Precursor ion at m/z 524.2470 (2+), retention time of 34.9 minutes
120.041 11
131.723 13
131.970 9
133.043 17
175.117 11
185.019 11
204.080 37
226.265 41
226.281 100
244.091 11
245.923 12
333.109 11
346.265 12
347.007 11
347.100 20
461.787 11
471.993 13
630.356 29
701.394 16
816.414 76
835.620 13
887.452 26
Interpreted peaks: 133.043: a1+; 175.117: y1+; 204.080: a2+; 244.091: DAG internal; 347.100: b3+; 630.356: y6+; 701.394: y7+; 816.414: y8+; 887.452: y9+
Proposed peptide: C(cam)ADAGADIVR (confidence 0.99)
Mods: carbamidomethylation on C1
Chemical formula: C41H70N14O16S
Precursor mass error: -2.0 ppm
Intensity explained: 47%
Bond coverage: 5 of 9
Order not shown by the fragments: G5-V9

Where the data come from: The study covers Synechocystis sp. PCC 6803 and Chlamydomonas reinhardtii. Experimental condition: extract: co-immunoprecipitation eluate, in-gel trypsin digest. Proteolysis: trypsin. Fragmentation used: HCD.